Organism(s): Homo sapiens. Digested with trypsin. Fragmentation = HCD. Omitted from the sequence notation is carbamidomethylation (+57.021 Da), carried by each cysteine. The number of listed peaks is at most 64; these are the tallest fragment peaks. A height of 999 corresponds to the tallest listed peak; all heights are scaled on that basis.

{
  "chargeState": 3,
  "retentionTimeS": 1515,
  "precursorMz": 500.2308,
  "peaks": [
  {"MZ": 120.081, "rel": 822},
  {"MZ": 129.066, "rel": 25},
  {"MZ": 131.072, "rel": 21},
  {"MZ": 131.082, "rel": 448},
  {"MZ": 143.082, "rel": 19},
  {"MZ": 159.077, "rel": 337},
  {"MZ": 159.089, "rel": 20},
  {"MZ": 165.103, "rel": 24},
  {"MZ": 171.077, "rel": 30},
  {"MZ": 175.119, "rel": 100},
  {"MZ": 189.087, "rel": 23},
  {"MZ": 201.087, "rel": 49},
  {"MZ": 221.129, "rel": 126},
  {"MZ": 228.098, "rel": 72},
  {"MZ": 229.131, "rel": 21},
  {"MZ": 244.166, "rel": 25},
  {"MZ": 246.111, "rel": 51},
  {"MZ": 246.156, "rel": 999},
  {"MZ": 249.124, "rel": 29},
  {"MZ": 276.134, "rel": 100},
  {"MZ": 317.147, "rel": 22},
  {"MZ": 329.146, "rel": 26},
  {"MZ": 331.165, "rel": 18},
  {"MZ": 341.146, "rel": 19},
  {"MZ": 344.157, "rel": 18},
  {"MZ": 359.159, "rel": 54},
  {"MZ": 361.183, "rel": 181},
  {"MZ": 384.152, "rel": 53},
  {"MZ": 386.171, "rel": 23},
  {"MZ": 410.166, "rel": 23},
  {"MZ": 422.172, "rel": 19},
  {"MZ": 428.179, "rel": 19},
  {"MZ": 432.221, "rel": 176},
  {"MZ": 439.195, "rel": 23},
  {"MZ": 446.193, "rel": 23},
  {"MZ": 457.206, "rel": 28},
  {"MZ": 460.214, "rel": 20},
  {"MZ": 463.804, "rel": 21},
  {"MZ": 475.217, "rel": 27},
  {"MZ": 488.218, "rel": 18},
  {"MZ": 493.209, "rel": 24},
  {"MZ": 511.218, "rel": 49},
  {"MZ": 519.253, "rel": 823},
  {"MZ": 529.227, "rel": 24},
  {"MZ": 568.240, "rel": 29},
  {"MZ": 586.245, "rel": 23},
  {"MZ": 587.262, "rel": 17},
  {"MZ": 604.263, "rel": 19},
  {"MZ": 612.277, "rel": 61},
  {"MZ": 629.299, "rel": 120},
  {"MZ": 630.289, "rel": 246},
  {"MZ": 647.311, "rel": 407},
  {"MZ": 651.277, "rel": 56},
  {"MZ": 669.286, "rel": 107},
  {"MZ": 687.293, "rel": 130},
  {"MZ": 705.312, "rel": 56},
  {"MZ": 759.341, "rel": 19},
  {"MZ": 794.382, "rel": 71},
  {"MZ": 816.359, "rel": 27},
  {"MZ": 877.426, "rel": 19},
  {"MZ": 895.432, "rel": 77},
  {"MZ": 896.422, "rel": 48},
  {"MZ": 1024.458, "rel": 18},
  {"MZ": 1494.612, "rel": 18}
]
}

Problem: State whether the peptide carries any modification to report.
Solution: Yes, the following: deamidation on Q7.

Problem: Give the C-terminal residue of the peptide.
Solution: R = arginine.

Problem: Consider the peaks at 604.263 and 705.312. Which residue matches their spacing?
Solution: The spacing comes out at 101.049. That corresponds to threonine (T), residue mass 101.048.

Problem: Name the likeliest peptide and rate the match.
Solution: SASTGAQ[Deamidated]TFQSADAR
Assignment confidence: 99%
Alternatives: none in contention

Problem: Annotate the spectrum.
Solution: [(175.119, "y1+"), (246.156, "y2+"), (361.183, "y3+"), (432.221, "y4+"), (519.253, "y5+"), (647.311, "y6+"), (794.382, "y7+"), (895.432, "y8+"), (1024.458, "y9+"), (159.077, "b2+"), (246.111, "b3+"), (475.217, "b6+"), (604.263, "b7+"), (705.312, "b8+"), (229.131, "y2-NH3+"), (344.157, "y3-NH3+"), (629.299, "y6-H2O+"), (630.289, "y6-NH3+"), (877.426, "y8-H2O+"), (228.098, "b3-H2O+"), (329.146, "b4-H2O+"), (386.171, "b5-H2O+"), (457.206, "b6-H2O+"), (586.245, "b7-H2O+"), (687.293, "b8-H2O+"), (131.082, "a2+"), (129.066, "internal-GA"), (171.077, "internal-ST-H2O"), (189.087, "internal-ST"), (201.087, "internal-AQ[Deamidated]"), (221.129, "internal-TF-CO"), (249.124, "internal-TF"), (276.134, "internal-FQ"), (317.147, "internal-ASTG"), (359.159, "internal-TGAQ[Deamidated]"), (120.081, "imm(F)")]

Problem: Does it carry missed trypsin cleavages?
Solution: None present.

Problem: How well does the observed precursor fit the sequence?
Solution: Theoretical m/z 500.2305; mass error +0.7 ppm.

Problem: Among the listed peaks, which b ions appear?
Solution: b2, b3, b6, b7 and b8.

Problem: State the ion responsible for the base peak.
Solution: You are looking at y2+ at m/z 246.156, which corresponds to the last 2 residues (AR), charge 1+.